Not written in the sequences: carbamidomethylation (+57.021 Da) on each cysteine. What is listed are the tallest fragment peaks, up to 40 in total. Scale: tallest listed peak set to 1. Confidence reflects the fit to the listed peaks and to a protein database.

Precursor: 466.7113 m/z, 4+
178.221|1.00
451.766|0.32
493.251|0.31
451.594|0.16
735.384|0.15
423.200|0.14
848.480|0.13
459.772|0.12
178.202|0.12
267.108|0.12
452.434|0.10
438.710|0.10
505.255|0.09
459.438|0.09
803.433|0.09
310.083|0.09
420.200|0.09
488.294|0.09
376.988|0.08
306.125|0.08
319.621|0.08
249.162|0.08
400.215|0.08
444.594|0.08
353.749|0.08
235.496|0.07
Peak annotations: 493.251 -> y4; 735.384 -> y5; 423.200 -> b4; 848.480 -> y6; 267.108 -> b2; 306.125 -> b3-H2O
Interpretation: HEGVSCDACLK[GG]GNFR
Confidence: 0.90
Alternative assignments: -
Modifications: a diglycine remnant of ubiquitin on K11
Formula: C75H118N26O26S2
Error: +0.5 ppm
Taxon: Homo sapiens

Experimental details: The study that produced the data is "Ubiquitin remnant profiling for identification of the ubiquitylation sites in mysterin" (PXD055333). Material from Homo sapiens was analysed. Recorded for this sample: strain: HEK293T; material: cells; extract: K-ε-GG ubiquitin remnant peptide enrichment. Digestion enzyme: trypsin. For these measurements the instrument was Orbitrap Fusion Lumos and fragmentation was done by HCD.